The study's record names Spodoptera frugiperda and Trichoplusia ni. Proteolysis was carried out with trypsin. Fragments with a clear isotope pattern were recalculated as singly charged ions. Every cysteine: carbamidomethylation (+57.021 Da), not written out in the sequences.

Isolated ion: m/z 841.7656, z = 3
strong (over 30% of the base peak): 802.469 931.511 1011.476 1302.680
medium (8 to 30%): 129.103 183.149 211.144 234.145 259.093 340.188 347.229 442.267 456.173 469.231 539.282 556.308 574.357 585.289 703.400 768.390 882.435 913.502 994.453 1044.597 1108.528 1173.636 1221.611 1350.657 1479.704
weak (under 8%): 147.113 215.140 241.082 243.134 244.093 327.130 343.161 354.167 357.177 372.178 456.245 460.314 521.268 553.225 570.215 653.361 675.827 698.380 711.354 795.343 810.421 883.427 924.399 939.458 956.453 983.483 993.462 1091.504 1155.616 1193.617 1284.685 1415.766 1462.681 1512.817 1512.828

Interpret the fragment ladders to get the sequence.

Converting the precursor at m/z 841.7656 (3+) to neutral mass gives 2522.275 Da.

The y ions, taken from the C-terminus, build up from water plus a proton (19.018):
y1 147.113: +128.095 = K
y2 234.145: +87.032 = S
y3 347.229: +113.084 = L/I
y4 460.314: +113.085 = L/I
y5 574.357: +114.043 = N
y6 703.400: +129.043 = E
y7 802.469: +99.069 = V
y8 931.511: +129.042 = E
y9 1044.597: +113.086 = L/I
y10 1173.636: +129.039 = E
y11 1302.680: +129.044 = E
y12 1415.766: +113.086 = L/I
y13 1512.817: +97.051 = P
MH+ - last y ion: 1010.47 = an unresolved gap

b-ion series, N-terminus onward, starting at 1.007 (a proton):
b? 442.267: +441.260 = an unresolved gap
b? 556.308: +114.041 = N
b? 653.361: +97.053 = P
b? 768.390: +115.029 = D
b? 882.435: +114.045 = N
b? 1011.476: +129.041 = E
b? 1108.528: +97.052 = P
b? 1221.611: +113.083 = L/I
b? 1350.657: +129.046 = E
b? 1479.704: +129.047 = E

These singly charged ions give only part of the sequence: (441.260 Da)NPDNEPLEELEVENLLSK. Mass does not tell L from I, so L stands for either.

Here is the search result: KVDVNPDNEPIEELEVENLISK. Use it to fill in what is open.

441.260: KVDV, 441.259 by calculation
Total: 2522.275 Da calculated, 2522.275 Da from the precursor.

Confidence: 99%
Interpreted peaks: {"b(9)": 1011.476, "y(8)": 931.511, "y(7)": 802.469, "y(11)": 1302.680, "y(6)": 703.400, "y(9)": 1044.597, "b(11)": 1221.611, "b(5)-NH3": 539.282, "y(10)": 1173.636, "y(2)": 234.145, "b(5)": 556.308, "y(5)": 574.357, "b(9)-NH3": 994.453, "internal PDNE": 456.173, "b(13)": 1479.704, "b(7)": 768.390, "b(10)": 1108.528, "y(3)": 347.229, "b(4)": 442.267, "b(8)": 882.435, "internal EPIE": 469.231, "internal EPI": 340.188, "b(12)": 1350.657, "b(2)-NH3": 211.144, "y(8)-H2O": 913.502, "internal EE": 259.093, "y(1)-H2O": 129.103, "internal NPD": 327.130, "internal IE": 243.134, "y(4)": 460.314, "internal ENL": 357.177, "a(9)": 983.483, "internal NE": 244.093, "internal PIEELE": 711.354, "internal VENL": 456.245, "y(13)": 1512.817, "internal VEN": 343.161, "internal IEE": 372.178, "y(1)": 147.113, "y(12)": 1415.766, "internal PDNEP": 553.225, "y(10)-H2O": 1155.616, "b(10)-NH3": 1091.504, "a(11)": 1193.617, "b(13)-NH3": 1462.681, "b(6)": 653.361, "internal IE-CO": 215.140, "b(9)-H2O": 993.462, "internal IEE-H2O": 354.167, "b(12)^2": 675.827, "internal EE-H2O": 241.082}